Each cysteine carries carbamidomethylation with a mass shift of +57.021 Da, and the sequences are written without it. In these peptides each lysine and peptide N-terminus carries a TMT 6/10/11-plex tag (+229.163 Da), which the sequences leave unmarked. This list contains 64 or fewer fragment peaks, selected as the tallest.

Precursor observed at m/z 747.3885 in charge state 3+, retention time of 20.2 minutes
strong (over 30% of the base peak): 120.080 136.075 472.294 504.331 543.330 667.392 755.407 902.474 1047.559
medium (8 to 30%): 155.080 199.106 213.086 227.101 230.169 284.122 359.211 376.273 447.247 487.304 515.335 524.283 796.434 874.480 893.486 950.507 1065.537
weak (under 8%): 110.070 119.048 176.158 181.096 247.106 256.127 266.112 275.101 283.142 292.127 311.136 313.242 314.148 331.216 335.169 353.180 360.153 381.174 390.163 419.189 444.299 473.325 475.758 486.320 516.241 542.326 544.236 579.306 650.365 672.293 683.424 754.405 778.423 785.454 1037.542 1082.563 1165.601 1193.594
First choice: ELAPDFYQPGPEYQK
Match confidence: 99%
Mass error: -5.8 ppm | Intensity explained: 93% | Bonds covered: 13 of 14 | Stretches of unproven order: P4-D5
Matched peaks: 376.273: y1, 504.331: y2, 667.392: y3, 796.434: y4, 893.486: y5, 447.247: y5++, 950.507: y6, 475.758: y6++, 1047.559: y7, 524.283: y7++, 359.211: b1, 472.294: b2, 543.330: b3, 755.407: b5, 902.474: b6, 1065.537: b7, 1193.594: b8, 486.320: y2-H2O, 487.304: y2-NH3, 650.365: y3-NH3, 778.423: y4-H2O, 579.306: y8-H2O++, 331.216: a1, 444.299: a2, 515.335: a3, 874.480: a6, 1037.542: a7, 1165.601: a8, 155.080: int. PG, 199.106: int. PE-CO, 213.086: int. PD, 227.101: int. PE, 283.142: int. FY-CO, 284.122: int. APD, 292.127: int. YQ, 311.136: int. FY, 360.153: int. PDF, 381.174: int. PGPE, 390.163: int. PEY, 544.236: int. PGPEY, 672.293: int. PGPEYQ, 120.080: F immonium, 136.075: Y immonium, 230.169: tag ion

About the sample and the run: Digestion: trypsin. The spectra were recorded with HCD fragmentation.